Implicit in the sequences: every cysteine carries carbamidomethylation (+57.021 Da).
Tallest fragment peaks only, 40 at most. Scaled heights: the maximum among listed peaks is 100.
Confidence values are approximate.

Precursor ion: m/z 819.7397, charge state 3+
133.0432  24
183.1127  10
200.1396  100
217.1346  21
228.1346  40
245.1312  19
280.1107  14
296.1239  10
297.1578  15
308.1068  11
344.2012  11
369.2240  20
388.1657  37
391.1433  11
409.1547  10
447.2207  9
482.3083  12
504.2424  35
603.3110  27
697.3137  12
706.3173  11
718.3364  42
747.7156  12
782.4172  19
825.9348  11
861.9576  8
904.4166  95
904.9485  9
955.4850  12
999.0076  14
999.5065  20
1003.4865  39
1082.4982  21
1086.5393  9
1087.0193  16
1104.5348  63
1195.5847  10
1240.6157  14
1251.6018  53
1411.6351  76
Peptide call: ESPFSTSASPLLSGSQHFDIPPR
Probability: 90%
Calculated monoisotopic mass: 2456.1972 Da; Explained intensity: 14%; Cleavages seen: 8 of 22; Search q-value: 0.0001; Protein match: Exportin-1 (Xpo1, Q6P5F9); Protein positions: 383-405; Neutral mass: 2456.197 Da; Order not fixed by the main ion series: E1-S2, P3-F4, T6-A8, P10-L12, S13-D19, P21-R23
Fragment matches:
mz,ion
369.2240,y3
482.3083,y4
1240.6157,y11
782.4172,y14(2+)
825.9348,y15(2+)
955.4850,y18(2+)
999.0076,y19(2+)
747.7156,y21(3+)
296.1239,b3-H2O
999.5065,y19(2+)+i
Looks chimeric with: NICFTVWDVGGQDK [z=2] - b2 228.1346, b3 388.1657, y4 447.2207, y5 504.2424, y6 603.3110, y7 718.3364, y8 904.4166, y9 1003.4865, y10 1104.5348, y11 1251.6018, y12 1411.6351

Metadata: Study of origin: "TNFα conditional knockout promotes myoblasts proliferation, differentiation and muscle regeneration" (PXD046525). The sample analysed here came from Mus musculus. Cleavage enzyme: trypsin. The measurements used Orbitrap Exploris 480 as the mass spectrometer and HCD for fragmentation.